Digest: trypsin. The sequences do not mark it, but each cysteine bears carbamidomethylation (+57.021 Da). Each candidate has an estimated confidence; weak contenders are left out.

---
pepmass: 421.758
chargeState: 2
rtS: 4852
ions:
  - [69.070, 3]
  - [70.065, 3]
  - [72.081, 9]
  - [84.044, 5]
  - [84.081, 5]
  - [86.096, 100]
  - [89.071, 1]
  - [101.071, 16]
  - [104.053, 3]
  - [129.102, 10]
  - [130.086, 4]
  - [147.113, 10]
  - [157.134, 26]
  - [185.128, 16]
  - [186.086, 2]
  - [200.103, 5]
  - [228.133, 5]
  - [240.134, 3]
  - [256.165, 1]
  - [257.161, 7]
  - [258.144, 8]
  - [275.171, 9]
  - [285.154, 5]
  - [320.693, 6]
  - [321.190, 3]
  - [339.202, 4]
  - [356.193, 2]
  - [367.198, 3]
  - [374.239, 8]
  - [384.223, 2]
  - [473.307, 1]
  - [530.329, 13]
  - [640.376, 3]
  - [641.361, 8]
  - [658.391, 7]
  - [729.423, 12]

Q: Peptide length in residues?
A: Residues: 8.

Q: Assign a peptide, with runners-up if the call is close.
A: IAQGVVQK (prob. 0.99)

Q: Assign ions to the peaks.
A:
| m/z | ion |
|---|---|
| 147.113 | y1 |
| 275.171 | y2 |
| 374.239 | y3 |
| 473.307 | y4 |
| 530.329 | y5 |
| 658.391 | y6 |
| 729.423 | y7 |
| 185.128 | b2 |
| 129.102 | y1-H2O |
| 130.086 | y1-NH3 |
| 257.161 | y2-H2O |
| 258.144 | y2-NH3 |
| 641.361 | y6-NH3 |
| 157.134 | a2 |
| 186.086 | int. QG |
| 200.103 | int. AQ |
| 228.133 | int. VQ |
| 256.165 | int. GVV |
| 285.154 | int. QGV |
| 356.193 | int. AQGV |
| 384.223 | int. QGVV |
| 72.081 | V immonium |
| 84.044 | Q-NH3 immonium |
| 84.081 | K-NH3 immonium |
| 86.096 | L/I immonium |
| 101.071 | Q immonium |

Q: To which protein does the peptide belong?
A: Deoxyuridine 5'-triphosphate nucleotidohydrolase (dut, O25536, Helicobacter pylori), residues 108 to 115.